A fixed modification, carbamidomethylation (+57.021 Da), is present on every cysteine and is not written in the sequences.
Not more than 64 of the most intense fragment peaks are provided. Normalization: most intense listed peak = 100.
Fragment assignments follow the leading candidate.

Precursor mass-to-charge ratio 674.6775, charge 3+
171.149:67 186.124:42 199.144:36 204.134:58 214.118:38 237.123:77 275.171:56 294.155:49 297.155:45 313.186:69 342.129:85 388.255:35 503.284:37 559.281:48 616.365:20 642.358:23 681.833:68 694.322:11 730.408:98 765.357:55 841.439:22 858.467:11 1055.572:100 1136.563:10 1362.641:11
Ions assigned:
- 171.149: a2
- 186.124: y2-H2O
- 199.144: b2
- 204.134: y2
- 214.118: int. VN
- 275.171: y3
- 313.186: b3
- 342.129: int. PED
- 388.255: y4
- 503.284: y5
- 616.365: y6
- 642.358: b6-H2O
- 681.833: y12 2+
- 730.408: y7
- 841.439: y8-NH3
- 858.467: y8
- 1136.563: y10
- 1362.641: y12
Interpretation: VVNVTFPEDYQNLDLAGK
Confidence: 99%
PTMs: none
Chemical formula: C91H140N22O30
Calculated mass: 2021.0106 Da
Error: +0.0 ppm
Protein: Trigger factor (tig, Q88KJ1)
Location: 212-229
Measured neutral mass: 2021.011 Da
Order not shown by the fragments: V4-F6, P7-E8, D9-Y10, G17-K18

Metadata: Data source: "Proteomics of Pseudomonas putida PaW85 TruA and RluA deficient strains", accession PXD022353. The biological source of the sample is Pseudomonas putida KT2440. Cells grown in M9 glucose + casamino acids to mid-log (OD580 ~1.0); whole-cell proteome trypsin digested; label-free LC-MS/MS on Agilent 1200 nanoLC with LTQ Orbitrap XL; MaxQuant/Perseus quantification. Conditions of this sample: strain: PaW85 (KT2440 isogenic); material: whole cells; genotype: truA deletion; medium: M9 glucose + casamino acids; time: mid-log phase. Protein digestion was performed with trypsin. Measured on LTQ Orbitrap XL.